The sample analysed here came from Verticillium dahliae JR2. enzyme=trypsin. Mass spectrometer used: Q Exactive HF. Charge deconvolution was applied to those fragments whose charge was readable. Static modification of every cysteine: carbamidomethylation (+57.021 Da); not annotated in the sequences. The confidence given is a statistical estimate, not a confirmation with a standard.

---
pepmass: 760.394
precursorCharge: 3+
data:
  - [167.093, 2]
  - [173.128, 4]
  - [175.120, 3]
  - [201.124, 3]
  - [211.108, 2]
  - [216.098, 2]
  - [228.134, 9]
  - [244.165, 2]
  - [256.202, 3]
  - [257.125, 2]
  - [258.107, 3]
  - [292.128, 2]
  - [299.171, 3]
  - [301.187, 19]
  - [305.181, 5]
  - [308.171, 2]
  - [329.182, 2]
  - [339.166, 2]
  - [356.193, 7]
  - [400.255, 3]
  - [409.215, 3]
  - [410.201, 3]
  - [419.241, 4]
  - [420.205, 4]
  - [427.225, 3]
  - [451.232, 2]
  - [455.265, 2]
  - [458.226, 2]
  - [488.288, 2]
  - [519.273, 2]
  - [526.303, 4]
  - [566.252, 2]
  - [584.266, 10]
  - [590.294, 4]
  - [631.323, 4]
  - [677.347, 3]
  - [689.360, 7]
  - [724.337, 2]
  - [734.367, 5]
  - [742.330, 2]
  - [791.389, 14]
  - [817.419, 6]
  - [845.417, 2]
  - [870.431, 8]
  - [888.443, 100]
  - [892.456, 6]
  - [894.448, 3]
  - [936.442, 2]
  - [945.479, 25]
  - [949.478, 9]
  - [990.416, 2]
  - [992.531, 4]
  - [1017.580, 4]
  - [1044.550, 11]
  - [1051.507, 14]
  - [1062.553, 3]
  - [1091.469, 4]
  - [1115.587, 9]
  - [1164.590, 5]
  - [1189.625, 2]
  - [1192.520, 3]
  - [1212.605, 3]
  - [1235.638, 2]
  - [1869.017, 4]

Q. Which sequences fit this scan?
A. VQQVAYQAGVALYPGGGTVDGTK [very high, 99%]

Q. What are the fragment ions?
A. b9 at 945.479; y9 at 791.389; y11 at 1051.507; b10 at 1044.550; b2 at 228.134; b11 at 1115.587; b3 at 356.193; b6 at 689.360; b7 at 817.419; y3 at 305.181; y8 at 734.367; y12 at 1164.590; b5 at 526.303; int. TV-CO at 173.128; y4 at 420.205; y7 at 677.347; int. TV at 201.124; int. QVA at 299.171; b4 at 455.265; y5 at 519.273; y13 at 1235.638; b3-NH3 at 339.166; int. GGT at 216.098; int. QQ at 257.125; b2-NH3 at 211.108; int. YQ at 292.128

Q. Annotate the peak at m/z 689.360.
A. m/z 689.360, ion b6, the first 6 residues (VQQVAY), charge 1+.

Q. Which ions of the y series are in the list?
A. y3, y4, y5, y7, y8, y9, y11, y12 and y13.

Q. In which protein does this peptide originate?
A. Aminotransferase (BJF96_g9728, A0AA44W8Z7), residues 372 to 394; number of other genes with the same peptide: 1.

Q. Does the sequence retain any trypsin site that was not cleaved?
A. Missed sites: 0.